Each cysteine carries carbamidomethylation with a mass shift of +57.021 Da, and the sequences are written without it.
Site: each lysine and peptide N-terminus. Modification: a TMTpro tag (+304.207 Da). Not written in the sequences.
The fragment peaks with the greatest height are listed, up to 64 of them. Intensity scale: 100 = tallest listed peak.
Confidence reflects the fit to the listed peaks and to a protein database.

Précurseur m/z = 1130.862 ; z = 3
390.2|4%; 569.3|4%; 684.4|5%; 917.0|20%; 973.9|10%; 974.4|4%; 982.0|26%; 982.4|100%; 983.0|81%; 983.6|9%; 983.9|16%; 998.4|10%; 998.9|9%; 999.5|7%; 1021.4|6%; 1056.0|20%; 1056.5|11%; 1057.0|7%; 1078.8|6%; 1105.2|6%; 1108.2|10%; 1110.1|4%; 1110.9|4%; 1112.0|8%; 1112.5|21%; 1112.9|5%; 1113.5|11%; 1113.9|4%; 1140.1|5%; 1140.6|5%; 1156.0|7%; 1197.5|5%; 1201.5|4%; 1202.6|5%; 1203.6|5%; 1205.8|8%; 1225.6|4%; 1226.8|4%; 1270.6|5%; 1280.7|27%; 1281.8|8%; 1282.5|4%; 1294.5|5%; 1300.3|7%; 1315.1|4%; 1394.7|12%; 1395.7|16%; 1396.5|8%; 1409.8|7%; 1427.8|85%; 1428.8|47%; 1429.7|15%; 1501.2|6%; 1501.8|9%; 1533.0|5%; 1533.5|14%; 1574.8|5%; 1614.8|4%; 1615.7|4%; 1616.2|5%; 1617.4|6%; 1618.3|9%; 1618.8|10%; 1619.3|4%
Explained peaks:
* 390.2 = y3
* 973.9 = y16-H2O 2+ or y16-NH3 2+
* 982.4 = y16 2+
* 998.4 = b15 2+
* 1056.0 = b16 2+
* 1112.5 = b7
* 1140.1 = y19 2+
* 1225.6 = b8
* 1280.7 = y10
* 1281.8 = y10 13C
* 1315.1 = b20 2+
* 1395.7 = y11
* 1396.5 = y11 13C
* 1409.8 = b10-H2O
* 1427.8 = b10
* 1428.8 = b10 13C
* 1501.2 = b23 2+
Match: ESTVFEDLSDPAERDN(+0.98)YELLCPDNTR 0.85
Molecular formula: C137[13C]7H221N35[15N]2O55S
Calculated monoisotopic mass: 3389.5530 Da
Backbone bonds with an ion: 7 of 25
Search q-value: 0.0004
Observed mass: 3389.564 Da
Order not fixed by the main ion series: E1-D7, S9-D10, P11-D15, Y17-L20, C21-D23, N24-R26

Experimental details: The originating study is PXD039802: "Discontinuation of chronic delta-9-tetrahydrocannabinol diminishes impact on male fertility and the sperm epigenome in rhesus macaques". Material from Macaca mulatta was analysed. Experimental condition: run type: fraction series; material: seminal fluid; mixed conditions: pre-THC, moderate THC, heavy THC and post-discontinuation samples plus pooled reference. Proteins were proteolysed with trypsin. Mass spectrometer: Orbitrap Fusion. The fragment scans are low resolution (about ±0.5 m/z).